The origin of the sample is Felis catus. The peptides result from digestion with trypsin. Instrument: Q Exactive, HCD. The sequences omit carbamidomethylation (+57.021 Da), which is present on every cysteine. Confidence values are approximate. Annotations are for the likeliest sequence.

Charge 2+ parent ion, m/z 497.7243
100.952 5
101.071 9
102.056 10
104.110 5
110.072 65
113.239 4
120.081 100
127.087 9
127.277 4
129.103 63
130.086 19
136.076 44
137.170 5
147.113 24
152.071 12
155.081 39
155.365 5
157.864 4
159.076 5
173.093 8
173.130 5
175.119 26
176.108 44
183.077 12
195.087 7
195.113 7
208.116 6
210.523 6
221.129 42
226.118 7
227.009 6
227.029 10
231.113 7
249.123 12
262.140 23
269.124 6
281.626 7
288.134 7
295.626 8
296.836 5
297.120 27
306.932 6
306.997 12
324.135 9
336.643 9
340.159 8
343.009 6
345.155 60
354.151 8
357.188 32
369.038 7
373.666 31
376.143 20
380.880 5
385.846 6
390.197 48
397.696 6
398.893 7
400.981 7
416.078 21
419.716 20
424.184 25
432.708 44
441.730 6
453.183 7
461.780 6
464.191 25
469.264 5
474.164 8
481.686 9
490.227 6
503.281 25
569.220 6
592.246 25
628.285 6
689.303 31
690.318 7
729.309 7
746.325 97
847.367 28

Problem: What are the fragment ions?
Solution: 175.119 = y1 | 464.191 = y3 | 592.246 = y4 | 689.303 = y5 | 345.155 = y5(2+) | 746.325 = y6 | 373.666 = y6(2+) | 847.367 = y7 | 424.184 = y7(2+) | 249.123 = b2 | 336.643 = y5-NH3(2+) | 231.113 = b2-H2O | 288.134 = b3-H2O | 221.129 = a2 | 101.071 = Imm-Q | 102.056 = Imm-E | 120.081 = Imm-F

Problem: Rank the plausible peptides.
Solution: FTGPQCER
Match confidence: 99%

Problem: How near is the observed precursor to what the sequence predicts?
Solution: Taking 497.7242 as the calculated m/z, the error equals +0.2 ppm.